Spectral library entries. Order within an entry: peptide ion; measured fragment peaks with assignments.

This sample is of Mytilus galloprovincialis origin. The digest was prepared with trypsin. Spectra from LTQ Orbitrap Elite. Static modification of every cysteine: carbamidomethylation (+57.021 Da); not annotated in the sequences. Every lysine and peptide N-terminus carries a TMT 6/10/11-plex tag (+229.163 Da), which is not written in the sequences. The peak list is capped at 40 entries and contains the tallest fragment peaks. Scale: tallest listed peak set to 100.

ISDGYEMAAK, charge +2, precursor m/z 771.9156
136.08 4 immonium Y
175.16 3
188.16 6
230.17 70 intact tag
253.24 63
255.25 5
257.25 77
259.26 6
259.27 100
315.26 16 a(1)
343.25 11 b(1)
351.31 3
376.28 15 y(1)
430.29 4 b(2)
447.31 12 y(2)
473.33 6
518.35 8 y(3)
545.31 22 b(3)
602.33 8 b(4)
649.39 9 y(4)
737.40 9 a(5)
765.40 10 b(5)
778.43 6 y(5)
866.44 6 a(6)
894.44 23 b(6)
997.48 3 a(7)
998.52 15 y(7)
1025.48 16 b(7)
1068.51 3
1096.52 13 b(8)
1113.53 6 y(8)
1167.54 5
1200.57 19 y(9)
1313.65 4
1368.66 5
1384.70 8
1385.70 41
1388.70 6
1389.69 3
1542.82 8 precursor
Certainty: confident, 99%

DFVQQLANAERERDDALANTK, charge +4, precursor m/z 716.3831
101.07 12 immonium Q
110.07 10
120.08 15 immonium F
230.17 57 intact tag
253.24 78
255.26 83
259.27 100
345.20 14 b(1)
376.28 28 y(1)
477.32 18 y(2)
492.27 31 b(2)
495.94 8
591.33 40 b(3)
591.37 17 y(3)
608.36 13
617.80 7
656.38 9
662.36 19
662.40 20 y(4)
719.39 41 b(4)
771.45 13
773.54 8
775.48 13 y(5)
846.53 38 y(6)
847.45 18 b(5)
949.93 8
950.62 8
960.53 11 b(6)
1022.60 8
1098.84 8
1154.24 8
1262.88 8
1275.66 18
1469.26 12
1502.98 12
1740.37 11
1825.21 10
1869.47 12
1971.86 10
1987.44 11
Certainty: confident, 99%